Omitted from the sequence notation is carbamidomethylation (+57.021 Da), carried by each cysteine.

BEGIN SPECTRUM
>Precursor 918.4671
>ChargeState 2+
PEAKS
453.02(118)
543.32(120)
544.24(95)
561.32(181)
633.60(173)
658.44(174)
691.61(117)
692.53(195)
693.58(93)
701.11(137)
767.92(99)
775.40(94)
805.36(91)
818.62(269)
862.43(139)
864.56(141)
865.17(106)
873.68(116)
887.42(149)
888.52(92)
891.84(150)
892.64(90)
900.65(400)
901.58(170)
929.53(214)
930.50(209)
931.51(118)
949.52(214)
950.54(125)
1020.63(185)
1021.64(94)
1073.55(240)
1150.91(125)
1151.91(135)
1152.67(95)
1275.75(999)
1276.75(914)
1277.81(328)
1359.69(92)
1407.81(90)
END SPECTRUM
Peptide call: SLTQMPSAASSSTAQAAVK 90%
PTMs: none
Mass error: +5.5 ppm
Bond coverage: 8 of 18
Protein's organism: Chlamydomonas reinhardtii
Annotation: b(5)-H2O at 543.32, b(5) at 561.32, b(6) at 658.44, y(16)++ at 767.92, y(8) at 775.40, y(17)++ at 818.62, y(9) at 862.43, b(9) at 887.42, b(9) M+1 at 888.52, y(10) at 949.52, y(10) M+1 at 950.54, y(11) at 1020.63, y(11) M+1 at 1021.64, y(12)-H2O at 1073.55, y(14) at 1275.75, y(14) M+1 at 1276.75

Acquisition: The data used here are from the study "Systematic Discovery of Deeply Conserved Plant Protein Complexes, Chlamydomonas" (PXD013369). Source species: Chlamydomonas reinhardtii. Sample conditions: run type: fraction series; strain: UTEX 2337 (cell wall-less); material: whole cells; extract: nuclear extract (CelLytic PN kit); method: size exclusion fractionation (BioSep-SEC-s4000), Orbitrap Fusion; fraction: 27. The proteins had been digested by trypsin. Fragment tolerance: 0.5 m/z.